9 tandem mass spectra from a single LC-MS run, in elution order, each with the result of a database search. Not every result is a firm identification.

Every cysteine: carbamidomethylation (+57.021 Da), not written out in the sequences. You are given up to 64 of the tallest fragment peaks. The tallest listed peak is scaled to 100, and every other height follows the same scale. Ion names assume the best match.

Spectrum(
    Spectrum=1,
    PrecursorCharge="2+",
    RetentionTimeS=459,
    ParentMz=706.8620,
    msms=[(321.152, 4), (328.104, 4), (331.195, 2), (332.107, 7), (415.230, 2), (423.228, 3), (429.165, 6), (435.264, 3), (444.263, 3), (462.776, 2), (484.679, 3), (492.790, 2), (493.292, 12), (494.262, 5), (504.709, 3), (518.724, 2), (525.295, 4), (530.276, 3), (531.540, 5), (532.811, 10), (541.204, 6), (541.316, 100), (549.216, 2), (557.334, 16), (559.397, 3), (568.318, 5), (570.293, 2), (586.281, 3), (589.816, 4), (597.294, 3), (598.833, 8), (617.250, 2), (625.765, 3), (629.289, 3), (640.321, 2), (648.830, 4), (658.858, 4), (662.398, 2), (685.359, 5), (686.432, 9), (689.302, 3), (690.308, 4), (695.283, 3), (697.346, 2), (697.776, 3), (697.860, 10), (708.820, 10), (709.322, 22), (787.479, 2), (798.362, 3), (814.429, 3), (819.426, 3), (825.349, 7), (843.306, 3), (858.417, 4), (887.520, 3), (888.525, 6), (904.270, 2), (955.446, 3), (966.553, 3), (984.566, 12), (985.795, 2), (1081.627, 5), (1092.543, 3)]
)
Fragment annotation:
  557.334 y5
  887.520 y8 +TTK
  444.263 y8(2+)
  984.566 y9 +P
  492.790 y9(2+)
  1081.627 y10 +P
  541.316 y10(2+)
  598.833 y11(2+) +D
  332.107 b3 +TDD
  429.165 b4 +P
  435.264 y8-H2O(2+)
  966.553 y9-H2O
  532.811 y10-NH3(2+)
  589.816 y11-H2O(2+)
  697.860 prec-H2O(2+)
  331.195 internal-TTK
  525.295 internal-PPTTK
Candidate peptides:
1) TDDPPTTKPLTAR (prob. 65%)
2) something unlisted (prob. 35%)

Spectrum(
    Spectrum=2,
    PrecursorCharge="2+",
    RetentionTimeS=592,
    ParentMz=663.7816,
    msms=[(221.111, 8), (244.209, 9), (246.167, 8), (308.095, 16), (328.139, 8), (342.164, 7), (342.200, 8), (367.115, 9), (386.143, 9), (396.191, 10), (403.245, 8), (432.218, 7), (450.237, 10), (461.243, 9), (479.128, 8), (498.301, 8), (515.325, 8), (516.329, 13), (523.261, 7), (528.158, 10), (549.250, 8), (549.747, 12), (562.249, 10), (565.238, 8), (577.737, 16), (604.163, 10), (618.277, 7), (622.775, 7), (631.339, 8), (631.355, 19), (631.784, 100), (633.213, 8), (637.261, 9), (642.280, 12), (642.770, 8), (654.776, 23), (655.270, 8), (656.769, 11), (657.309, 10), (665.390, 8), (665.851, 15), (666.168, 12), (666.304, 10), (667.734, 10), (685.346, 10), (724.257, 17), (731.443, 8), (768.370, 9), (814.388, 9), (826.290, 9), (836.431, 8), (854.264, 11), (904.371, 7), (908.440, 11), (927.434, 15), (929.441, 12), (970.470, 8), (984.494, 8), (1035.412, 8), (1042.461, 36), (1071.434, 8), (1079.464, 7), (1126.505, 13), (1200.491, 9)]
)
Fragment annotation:
  515.325 y4
  927.434 y7 +CHD
  1042.461 y8 +D
  498.301 y4-NH3
  631.784 prec-CH4SO(2+)
  654.776 prec-H2O(2+)
  655.270 prec-NH3(2+)
Candidate peptides:
1) HM[Oxidation]DCHDLLNR (prob. 55%)
2) something unlisted (prob. 45%)

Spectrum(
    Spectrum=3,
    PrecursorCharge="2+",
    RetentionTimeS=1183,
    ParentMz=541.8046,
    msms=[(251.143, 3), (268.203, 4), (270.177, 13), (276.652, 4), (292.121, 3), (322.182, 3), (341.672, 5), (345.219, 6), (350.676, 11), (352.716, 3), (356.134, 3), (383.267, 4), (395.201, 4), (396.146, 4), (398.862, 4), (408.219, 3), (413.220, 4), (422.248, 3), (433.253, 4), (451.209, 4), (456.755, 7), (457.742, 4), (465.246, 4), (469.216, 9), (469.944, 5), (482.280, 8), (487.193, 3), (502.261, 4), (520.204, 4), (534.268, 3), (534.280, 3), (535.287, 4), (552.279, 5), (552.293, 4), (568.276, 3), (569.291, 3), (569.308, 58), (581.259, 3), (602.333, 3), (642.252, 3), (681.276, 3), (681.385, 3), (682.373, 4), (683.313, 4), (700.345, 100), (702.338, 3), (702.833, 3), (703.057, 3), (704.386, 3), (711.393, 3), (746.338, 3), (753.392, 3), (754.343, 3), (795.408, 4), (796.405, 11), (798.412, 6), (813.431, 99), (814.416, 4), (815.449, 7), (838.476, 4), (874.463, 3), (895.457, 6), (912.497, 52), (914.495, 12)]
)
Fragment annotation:
  345.219 y3 +LGR
  482.280 y4 +H
  569.308 y5 +S
  700.345 y6 +M
  350.676 y6(2+)
  813.431 y7 +L
  912.497 y8 +V
  456.755 y8(2+)
  270.177 b3 +AVV
  383.267 b4 +L
  465.246 y4-NH3
  552.293 y5-NH3
  683.313 y6-NH3
  341.672 y6-H2O(2+)
  795.408 y7-H2O
  796.405 y7-NH3
  895.457 y8-NH3
  356.134 internal-MSH
  395.201 internal-SHLG
  469.216 internal-LMSH
Candidate peptides:
1) AVVLMSHLGR (prob. 99%)

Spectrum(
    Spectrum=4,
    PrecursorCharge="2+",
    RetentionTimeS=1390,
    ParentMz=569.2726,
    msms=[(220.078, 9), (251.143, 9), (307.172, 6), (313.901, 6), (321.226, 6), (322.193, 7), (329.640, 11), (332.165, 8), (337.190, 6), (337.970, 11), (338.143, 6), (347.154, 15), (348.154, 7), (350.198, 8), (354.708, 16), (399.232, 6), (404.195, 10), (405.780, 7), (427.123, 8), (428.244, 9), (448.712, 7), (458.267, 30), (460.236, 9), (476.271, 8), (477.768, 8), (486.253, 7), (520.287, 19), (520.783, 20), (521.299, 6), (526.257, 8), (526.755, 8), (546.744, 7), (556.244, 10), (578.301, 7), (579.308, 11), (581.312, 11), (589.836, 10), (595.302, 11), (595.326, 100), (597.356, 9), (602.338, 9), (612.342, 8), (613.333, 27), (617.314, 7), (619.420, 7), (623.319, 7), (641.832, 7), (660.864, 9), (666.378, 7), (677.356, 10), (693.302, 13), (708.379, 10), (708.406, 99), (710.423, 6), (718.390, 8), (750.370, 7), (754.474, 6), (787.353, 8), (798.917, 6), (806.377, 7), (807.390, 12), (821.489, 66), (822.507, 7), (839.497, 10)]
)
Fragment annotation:
  556.244 y4
  693.302 y5 +H
  347.154 y5(2+)
  806.377 y6 +L
  460.236 y7(2+) +I
  332.165 b3 +SMI
  458.267 y4-H3PO4
  595.326 y5-H3PO4
  708.406 y6-H3PO4
  354.708 y6-H3PO4(2+)
  821.489 y7-H3PO4
  520.287 prec-H3PO4(2+)
  520.783 prec-H3PO4(2+) 13C
Candidate peptides:
1) SMILHS[Phospho]ITR (prob. 80%)
2) SMILHSIT[Phospho]R (prob. 15%)
Too few site-determining ions to place the modification firmly.

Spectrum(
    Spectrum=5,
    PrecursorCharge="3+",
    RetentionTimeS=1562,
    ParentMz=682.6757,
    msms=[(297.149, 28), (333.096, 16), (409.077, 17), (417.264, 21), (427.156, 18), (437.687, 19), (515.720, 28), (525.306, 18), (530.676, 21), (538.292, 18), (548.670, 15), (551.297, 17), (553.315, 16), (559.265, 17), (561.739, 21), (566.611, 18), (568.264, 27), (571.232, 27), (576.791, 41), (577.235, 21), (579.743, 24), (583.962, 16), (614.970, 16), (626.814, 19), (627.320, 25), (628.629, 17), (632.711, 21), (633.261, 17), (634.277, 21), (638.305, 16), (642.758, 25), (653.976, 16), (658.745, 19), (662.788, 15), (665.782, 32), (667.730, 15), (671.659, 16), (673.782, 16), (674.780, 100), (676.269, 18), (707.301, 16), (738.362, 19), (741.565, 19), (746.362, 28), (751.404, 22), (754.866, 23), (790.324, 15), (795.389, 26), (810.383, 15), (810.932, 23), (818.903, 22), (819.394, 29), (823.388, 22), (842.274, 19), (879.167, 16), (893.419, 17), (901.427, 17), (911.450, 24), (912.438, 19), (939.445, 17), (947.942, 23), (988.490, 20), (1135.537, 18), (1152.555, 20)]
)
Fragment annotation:
  553.315 y4
  1152.555 y9
  576.791 y9(2+)
  754.866 y12(2+) +EQV
  818.903 y13(2+) +Q
  583.962 y14(3+) +L
  297.149 b3 +VS[Dehydrated]Q
  538.292 b5 +LQ
  795.389 b7 +EQ
  893.419 y7-NH3
  1135.537 y9-NH3
  568.264 y9-NH3(2+)
  746.362 y12-NH3(2+)
  810.383 y13-NH3(2+)
Candidate peptides:
1) VS[Dehydrated]QLQEQVELDQNHLQR (prob. 35%)
2) something unlisted (prob. 65%)

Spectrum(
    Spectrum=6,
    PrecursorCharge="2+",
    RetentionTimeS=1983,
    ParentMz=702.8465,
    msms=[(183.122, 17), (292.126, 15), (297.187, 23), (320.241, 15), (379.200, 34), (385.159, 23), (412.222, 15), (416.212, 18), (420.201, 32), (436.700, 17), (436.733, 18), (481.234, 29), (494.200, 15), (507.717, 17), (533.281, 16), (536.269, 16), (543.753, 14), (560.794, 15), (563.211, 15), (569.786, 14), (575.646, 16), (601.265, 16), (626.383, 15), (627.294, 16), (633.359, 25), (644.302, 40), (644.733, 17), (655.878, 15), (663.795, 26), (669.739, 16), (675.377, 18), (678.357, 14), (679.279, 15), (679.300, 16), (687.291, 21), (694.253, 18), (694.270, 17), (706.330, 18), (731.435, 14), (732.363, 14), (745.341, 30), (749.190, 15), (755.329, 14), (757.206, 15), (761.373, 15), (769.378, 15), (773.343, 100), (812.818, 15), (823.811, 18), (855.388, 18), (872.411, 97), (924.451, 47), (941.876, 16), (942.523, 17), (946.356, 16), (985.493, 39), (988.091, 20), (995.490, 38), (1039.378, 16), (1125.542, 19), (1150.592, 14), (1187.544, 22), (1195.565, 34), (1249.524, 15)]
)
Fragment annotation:
  420.201 y4
  533.281 y5 +L
  924.451 y8 +YEV
  995.490 y9 +A
  481.234 b5
  644.302 b6 +Y
  773.343 b7 +E
  872.411 b8 +V
  985.493 b9 +L
  1187.544 b11 +SD
  755.329 b7-H2O
  855.388 b8-NH3
  745.341 a7
Candidate peptides:
1) QVAE[Dehydrated]AYEVLSDAK (prob. 50%)
2) something unlisted (prob. 50%)

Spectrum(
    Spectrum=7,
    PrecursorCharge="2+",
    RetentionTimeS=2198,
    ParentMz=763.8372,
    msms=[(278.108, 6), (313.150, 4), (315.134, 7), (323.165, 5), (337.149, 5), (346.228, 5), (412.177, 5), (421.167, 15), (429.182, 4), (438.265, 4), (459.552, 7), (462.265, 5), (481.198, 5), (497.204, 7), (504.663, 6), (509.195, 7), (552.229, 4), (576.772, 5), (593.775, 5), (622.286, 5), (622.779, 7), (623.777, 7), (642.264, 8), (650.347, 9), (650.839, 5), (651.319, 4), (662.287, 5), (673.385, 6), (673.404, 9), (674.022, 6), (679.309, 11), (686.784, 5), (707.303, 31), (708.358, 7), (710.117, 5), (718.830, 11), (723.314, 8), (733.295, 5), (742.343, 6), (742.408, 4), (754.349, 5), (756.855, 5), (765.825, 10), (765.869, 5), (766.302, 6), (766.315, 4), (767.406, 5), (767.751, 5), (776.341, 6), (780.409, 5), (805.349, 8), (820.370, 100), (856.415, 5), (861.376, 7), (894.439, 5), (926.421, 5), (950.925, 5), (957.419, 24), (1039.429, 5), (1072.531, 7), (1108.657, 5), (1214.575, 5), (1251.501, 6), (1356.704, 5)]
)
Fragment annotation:
  723.314 y6
  820.370 y7 +P
  957.419 y8 +H
  622.286 y12(2+)
  707.303 b8
  861.376 b10 +PG
  481.198 b6-H2O
  552.229 b7-H2O
  679.309 a8
Candidate peptides:
1) GPESAGAHPGPACYR (prob. 90%)

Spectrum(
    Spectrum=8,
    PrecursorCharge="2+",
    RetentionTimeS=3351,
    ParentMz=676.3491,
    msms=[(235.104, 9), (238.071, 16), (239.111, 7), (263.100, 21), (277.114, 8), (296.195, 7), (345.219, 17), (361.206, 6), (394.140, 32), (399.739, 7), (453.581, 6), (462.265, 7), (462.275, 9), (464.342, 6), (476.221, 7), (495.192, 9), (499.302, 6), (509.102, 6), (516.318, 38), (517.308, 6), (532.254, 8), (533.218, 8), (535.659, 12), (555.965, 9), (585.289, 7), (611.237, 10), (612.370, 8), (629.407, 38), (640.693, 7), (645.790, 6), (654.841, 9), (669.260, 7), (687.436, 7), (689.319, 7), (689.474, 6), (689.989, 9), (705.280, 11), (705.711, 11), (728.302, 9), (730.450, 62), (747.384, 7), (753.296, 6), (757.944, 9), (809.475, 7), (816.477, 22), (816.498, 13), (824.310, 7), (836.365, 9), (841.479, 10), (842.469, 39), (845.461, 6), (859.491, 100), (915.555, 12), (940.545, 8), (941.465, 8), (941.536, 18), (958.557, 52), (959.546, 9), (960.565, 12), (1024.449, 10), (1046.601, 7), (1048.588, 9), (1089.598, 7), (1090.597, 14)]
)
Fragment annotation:
  345.219 y3 +LGR
  516.318 y4 +K[Carbamyl]
  629.407 y5 +I
  730.450 y6 +T
  859.491 y7 +E
  958.557 y8 +V
  1089.598 y9 +M
  263.100 b2 +DF
  394.140 b3 +M
  841.479 y7-H2O
  842.469 y7-NH3
  940.545 y8-H2O
  941.536 y8-NH3
  705.280 b6-H2O
  235.104 a2
Candidate peptides:
1) DFMVETIK[Carbamyl]LGR (prob. 90%)

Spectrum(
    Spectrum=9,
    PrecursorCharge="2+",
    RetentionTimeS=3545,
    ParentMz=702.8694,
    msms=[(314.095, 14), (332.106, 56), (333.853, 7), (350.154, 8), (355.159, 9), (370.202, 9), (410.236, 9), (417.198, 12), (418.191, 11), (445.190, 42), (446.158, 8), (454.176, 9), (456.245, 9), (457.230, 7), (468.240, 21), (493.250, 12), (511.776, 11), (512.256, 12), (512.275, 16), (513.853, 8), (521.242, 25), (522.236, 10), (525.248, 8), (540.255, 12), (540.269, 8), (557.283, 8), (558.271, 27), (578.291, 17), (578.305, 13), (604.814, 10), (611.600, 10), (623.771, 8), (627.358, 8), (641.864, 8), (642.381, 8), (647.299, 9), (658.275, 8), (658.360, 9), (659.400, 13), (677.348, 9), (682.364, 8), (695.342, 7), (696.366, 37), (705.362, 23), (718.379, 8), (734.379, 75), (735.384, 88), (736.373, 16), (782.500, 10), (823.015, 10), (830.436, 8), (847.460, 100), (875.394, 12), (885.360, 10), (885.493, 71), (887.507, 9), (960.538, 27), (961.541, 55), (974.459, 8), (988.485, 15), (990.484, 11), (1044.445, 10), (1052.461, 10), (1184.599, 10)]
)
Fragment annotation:
  578.291 y5
  734.379 y7 +GV
  847.460 y8 +L
  960.538 y9 +L
  332.106 b3 +DTD
  445.190 b4 +I
  558.271 b5 +L
  830.436 y8-NH3
  314.095 b3-H2O
Candidate peptides:
1) DTDILLGVTCGLK (prob. 90%)

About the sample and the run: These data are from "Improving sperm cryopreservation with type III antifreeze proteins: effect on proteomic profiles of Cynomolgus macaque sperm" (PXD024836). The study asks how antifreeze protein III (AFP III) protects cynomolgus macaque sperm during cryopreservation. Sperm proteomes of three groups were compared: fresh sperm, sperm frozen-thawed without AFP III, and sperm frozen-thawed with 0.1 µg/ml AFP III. Sample conditions: organism: Macaca fascicularis; material: sperm. The proteins had been digested by trypsin. MS used: timsTOF Pro.